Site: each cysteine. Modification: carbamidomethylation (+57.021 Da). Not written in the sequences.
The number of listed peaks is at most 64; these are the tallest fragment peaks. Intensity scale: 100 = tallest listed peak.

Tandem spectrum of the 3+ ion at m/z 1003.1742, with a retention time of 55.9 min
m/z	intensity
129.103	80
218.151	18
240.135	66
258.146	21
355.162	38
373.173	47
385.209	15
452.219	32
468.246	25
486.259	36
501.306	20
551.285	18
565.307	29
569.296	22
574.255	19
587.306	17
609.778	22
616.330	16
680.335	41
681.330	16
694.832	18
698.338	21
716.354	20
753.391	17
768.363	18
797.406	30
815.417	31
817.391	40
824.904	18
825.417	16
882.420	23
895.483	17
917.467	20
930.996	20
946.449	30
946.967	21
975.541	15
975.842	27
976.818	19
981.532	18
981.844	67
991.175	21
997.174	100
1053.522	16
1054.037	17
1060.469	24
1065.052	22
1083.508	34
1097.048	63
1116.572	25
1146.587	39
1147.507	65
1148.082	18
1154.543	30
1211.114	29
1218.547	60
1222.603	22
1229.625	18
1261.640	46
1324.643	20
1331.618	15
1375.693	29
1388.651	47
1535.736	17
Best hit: EKDLTEVSTLKDLFGLASNEHDLSM[Oxidation]AK
Est. probability: 99%
Molecular formula: C129H211N33O47S
Precursor error: +5.0 ppm
Matched intensity: 83%
Cleavages seen: 21 of 26
From protein: DCC-interacting protein 13-beta (APPL2, Q8NEU8)
Residues: 120-146
Protein's organism: Homo sapiens
Precursor neutral mass: 3006.501 Da
Residues the ladder does not order: E1-K2, T9-L10, N19-E20, S24-M25, A26-K27
Explained peaks: 129.103 = y1-H2O, 218.151 = y2, 240.135 = b2-H2O, 258.146 = b2, 355.162 = b3-H2O, 373.173 = b3, 452.219 = y4, 468.246 = b4-H2O, 486.259 = b4, 501.306 = y5-CH4SO, 565.307 = y5, 569.296 = b5-H2O, 574.255 = y10^2+, 587.306 = b5, 609.778 = y11^2+, 616.330 = y6-CH4SO, 680.335 = y6, 694.832 = y13^2+, 698.338 = b6-H2O, 716.354 = b6, 753.391 = y7-CH4SO, 768.363 = y14^2+, 797.406 = b7-H2O, 815.417 = b7, 817.391 = y7, 824.904 = y15^2+, 882.420 = y16^2+, 895.483 = b16^2+, 930.996 = b17^2+, 981.844 = p-CH4SO^3+, 997.174 = p-H2O^3+, 1053.522 = y19^2+, 1060.469 = y9, 1065.052 = y20-CH4SO^2+, 1083.508 = y10-CH4SO, 1097.048 = y20^2+, 1116.572 = b10, 1146.587 = y21^2+, 1147.507 = y10, 1154.543 = y11-CH4SO, 1211.114 = y22^2+, 1218.547 = y11, 1229.625 = y23-CH4SO^2+, 1261.640 = y23^2+, 1331.618 = y12, 1375.693 = y25^2+, 1388.651 = y13, 1535.736 = y14

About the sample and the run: Taxon: Homo sapiens. The enzyme used for digestion was trypsin. Method used for fragmentation: HCD.